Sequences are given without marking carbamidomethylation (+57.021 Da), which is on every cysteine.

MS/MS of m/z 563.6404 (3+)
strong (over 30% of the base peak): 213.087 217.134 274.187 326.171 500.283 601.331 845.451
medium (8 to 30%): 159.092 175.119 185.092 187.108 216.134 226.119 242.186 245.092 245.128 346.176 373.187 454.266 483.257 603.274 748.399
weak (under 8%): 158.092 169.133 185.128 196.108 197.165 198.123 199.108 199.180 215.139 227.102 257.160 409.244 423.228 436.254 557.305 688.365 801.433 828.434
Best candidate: (fo)-FSKPDLKPFTPEVR - more likely than not; alternatively FS(fo)KPDLKPFTPEVR - less likely
The peaks do not settle the modification site.
Protein: Microtubule-associated protein 1A (Map1a, Q9QYR6) | Location: 459-472 | Organism: Mus musculus | Observed mass: 1687.899 Da
Fragment ions, assuming the first: 158.092 is y1-NH3+; 175.119 is y1+; 185.092 is internal PD-CO; 198.123 is internal SK-H2O; 199.108 is internal TP; 213.087 is internal PD; 216.134 is internal SK; 217.134 is internal PF-CO; 227.102 is internal PE; 242.186 is internal LK; 245.092 is b2-H2O+; 245.128 is internal PF; 257.160 is y2-NH3+; 274.187 is y2+; 326.171 is internal PDL; 346.176 is internal PFT; 373.187 is b3-H2O+; 423.228 is y7++; 454.266 is internal KPDL; 483.257 is y4-NH3+; 500.283 is y4+; 601.331 is y5+; 603.274 is b5+; 748.399 is y6+; 845.451 is y7+

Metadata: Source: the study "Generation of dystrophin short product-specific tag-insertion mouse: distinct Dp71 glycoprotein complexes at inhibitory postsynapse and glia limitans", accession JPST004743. Taxon: Mus musculus. The sample was digested using trypsin. Instrument = Q Exactive; fragmentation = HCD.